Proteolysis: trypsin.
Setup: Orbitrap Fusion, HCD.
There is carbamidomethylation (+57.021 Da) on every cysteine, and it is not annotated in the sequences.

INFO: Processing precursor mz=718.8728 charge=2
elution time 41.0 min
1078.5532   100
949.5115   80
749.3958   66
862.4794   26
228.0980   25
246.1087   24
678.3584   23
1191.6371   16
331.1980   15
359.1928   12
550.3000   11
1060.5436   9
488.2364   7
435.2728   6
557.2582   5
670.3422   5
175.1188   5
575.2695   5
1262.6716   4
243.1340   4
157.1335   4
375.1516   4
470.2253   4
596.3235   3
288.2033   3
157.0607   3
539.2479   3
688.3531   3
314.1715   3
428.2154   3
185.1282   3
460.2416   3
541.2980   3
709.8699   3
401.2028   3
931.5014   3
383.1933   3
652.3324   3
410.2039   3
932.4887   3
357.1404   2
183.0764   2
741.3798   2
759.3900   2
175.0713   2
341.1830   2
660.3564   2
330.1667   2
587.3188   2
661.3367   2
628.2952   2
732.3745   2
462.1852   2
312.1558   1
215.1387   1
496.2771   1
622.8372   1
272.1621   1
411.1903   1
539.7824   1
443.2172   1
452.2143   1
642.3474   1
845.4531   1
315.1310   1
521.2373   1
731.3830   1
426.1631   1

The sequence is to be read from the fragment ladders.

The precursor, m/z 718.8728 with charge state 2+, has neutral mass 1435.731 Da.

y ladder from the C-terminus, baseline water + proton = 19.018:
y1 175.1188: +156.1010 = R
y2 288.2033: +113.0845 = L/I
y3 435.2728: +147.0695 = F
y4 550.3000: +115.0272 = D
y5 678.3584: +128.0584 = Q
y6 749.3958: +71.0374 = A
y7 862.4794: +113.0836 = L/I
y8 949.5115: +87.0321 = S
y9 1078.5532: +129.0417 = E
y10 1191.6371: +113.0839 = L/I
y11 1262.6716: +71.0345 = A
MH+ - last y ion: 174.07 = a gap consistent with S + S

The b series is read from the N-terminus and starts from a proton (1.007):
b2 175.0713: +174.0640 = a gap consistent with S + S
b3 246.1087: +71.0374 = A
b4 359.1928: +113.0841 = L/I
b5 488.2364: +129.0436 = E
b6 575.2695: +87.0331 = S
b7 688.3531: +113.0836 = L/I
b8 759.3900: +71.0369 = A

What the steps support is [174.0640 Da]ALESLAQDFLR; they leave the rest open. Read L as L or I.

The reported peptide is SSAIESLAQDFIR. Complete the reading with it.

SS accounts for the 174.0640 gap (calc. 174.064).
The peptide's calculated mass is 1435.731 Da.

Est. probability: 99%
Fragment ions: 157.0607 is b(2)-H2O, 157.1335 is internal AI-CO, 175.0713 is b(2), 175.1188 is y(1), 185.1282 is internal AI, 215.1387 is internal IE-CO, 228.0980 is b(3)-H2O, 243.1340 is internal IE, 246.1087 is b(3), 272.1621 is internal SAI, 288.2033 is y(2), 312.1558 is internal IES-H2O, 314.1715 is internal AIE, 315.1310 is internal AQD, 330.1667 is internal IES, 331.1980 is a(4), 341.1830 is b(4)-H2O, 359.1928 is b(4), 401.2028 is internal SAIE, 428.2154 is internal LAQD, 435.2728 is y(3), 460.2416 is a(5), 470.2253 is b(5)-H2O, 488.2364 is b(5), 539.7824 is y(9)(2+), 550.3000 is y(4), 557.2582 is b(6)-H2O, 575.2695 is b(6), 587.3188 is y(10)-H2O(2+), 596.3235 is y(10)(2+), 622.8372 is y(11)-H2O(2+), 660.3564 is a(7), 661.3367 is y(5)-NH3, 670.3422 is b(7)-H2O, 678.3584 is y(5), 688.3531 is b(7), 709.8699 is precursor-H2O(2+), 731.3830 is y(6)-H2O, 732.3745 is y(6)-NH3, 741.3798 is b(8)-H2O, 749.3958 is y(6), 759.3900 is b(8), 845.4531 is y(7)-NH3, 862.4794 is y(7), 931.5014 is y(8)-H2O, 932.4887 is y(8)-NH3, 949.5115 is y(8), 1060.5436 is y(9)-H2O, 1078.5532 is y(9), 1191.6371 is y(10), 1262.6716 is y(11)